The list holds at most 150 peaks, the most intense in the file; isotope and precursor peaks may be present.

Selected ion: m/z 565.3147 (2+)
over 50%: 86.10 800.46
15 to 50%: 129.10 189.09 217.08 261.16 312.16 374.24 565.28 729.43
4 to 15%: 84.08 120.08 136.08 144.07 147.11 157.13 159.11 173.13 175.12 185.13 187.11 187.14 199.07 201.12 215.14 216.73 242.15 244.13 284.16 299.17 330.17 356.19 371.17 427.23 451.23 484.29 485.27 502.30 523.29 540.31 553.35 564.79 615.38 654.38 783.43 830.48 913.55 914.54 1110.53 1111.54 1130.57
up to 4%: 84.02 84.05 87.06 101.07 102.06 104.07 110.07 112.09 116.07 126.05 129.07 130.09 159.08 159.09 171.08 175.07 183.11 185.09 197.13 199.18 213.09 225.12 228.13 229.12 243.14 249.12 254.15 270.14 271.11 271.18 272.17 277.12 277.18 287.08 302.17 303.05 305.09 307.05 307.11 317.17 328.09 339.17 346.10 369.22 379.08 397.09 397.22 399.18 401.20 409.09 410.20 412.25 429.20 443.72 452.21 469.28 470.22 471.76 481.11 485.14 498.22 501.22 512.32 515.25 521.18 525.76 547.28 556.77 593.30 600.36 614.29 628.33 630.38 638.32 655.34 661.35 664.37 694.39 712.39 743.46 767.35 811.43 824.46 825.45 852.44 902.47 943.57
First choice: DTIANIQLNK [very strong, 99%]
PTMs: none | Chemical formula: C48H84N14O17 | Error: +0.8 ppm | Explained intensity: 63% | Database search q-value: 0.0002 | Source protein: Phosphatidylinositol 4,5-bisphosphate 3-kinase catalytic subunit delta isoform (PIK3CD, O00329) | Location: 832-841 | Precursor neutral mass: 1128.615 Da | Stretches of unproven order: D1-T2
Ion assignments:
147.11	y1
261.16	y2
374.24	y3
502.30	y4
615.38	y5
729.43	y6
800.46	y7
913.55	y8
217.08	b2
330.17	b3
401.20	b4
515.25	b5
628.33	b6
129.10	y1-H2O
130.09	y1-NH3
243.14	y2-H2O
244.13	y2-NH3
484.29	y4-H2O
485.27	y4-NH3
712.39	y6-NH3
783.43	y7-NH3
199.07	b2-H2O
312.16	b3-H2O
498.22	b5-NH3
852.44	b8-NH3
189.09	a2
302.17	a3
157.13	int IA-CO
185.13	int IA
187.14	int TI-CO
197.13	int TI-H2O
215.14	int TI
228.13	int NI
242.15	int IQ
299.17	int IAN
356.19	int NIQ
412.25	int IANI
427.23	int ANIQ
469.28	int NIQL
84.05	immonium Q-NH3
84.08	immonium K-NH3
86.10	immonium L/I
87.06	immonium N
101.07	immonium Q

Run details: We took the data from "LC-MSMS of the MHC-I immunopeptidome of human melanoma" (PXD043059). The sample material stems from Homo sapiens. Sample details: extract: MHC class I immunoprecipitated peptides. Digestion protocol: none (no protease). Source instrument: orbitrap.